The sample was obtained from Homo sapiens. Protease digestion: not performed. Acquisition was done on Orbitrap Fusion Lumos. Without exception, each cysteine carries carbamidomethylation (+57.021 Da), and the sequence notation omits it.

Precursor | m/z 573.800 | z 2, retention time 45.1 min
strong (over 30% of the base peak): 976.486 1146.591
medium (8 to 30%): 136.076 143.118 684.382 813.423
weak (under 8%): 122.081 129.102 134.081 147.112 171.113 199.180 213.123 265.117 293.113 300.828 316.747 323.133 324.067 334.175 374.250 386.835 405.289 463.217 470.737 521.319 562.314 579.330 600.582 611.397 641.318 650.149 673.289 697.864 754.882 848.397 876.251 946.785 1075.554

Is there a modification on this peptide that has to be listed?
No, nothing to report.

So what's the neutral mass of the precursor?
1145.585 Da, the result of (m/z minus 1.00728) times 2.

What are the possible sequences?
#1 AVYEYFRAK - 99%

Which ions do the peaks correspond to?
129.10 is y1-H2O+ | 136.08 is Y immonium | 143.12 is a2+ | 147.11 is y1+ | 171.11 is b2+ | 265.12 is int(YE-CO) | 293.11 is int(YE) | 334.18 is b3+ | 374.25 is y3+ | 463.22 is b4+ | 521.32 is y4+ | 684.38 is y5+ | 813.42 is y6+ | 976.49 is y7+ | 1075.55 is y8+ | 1146.59 is p+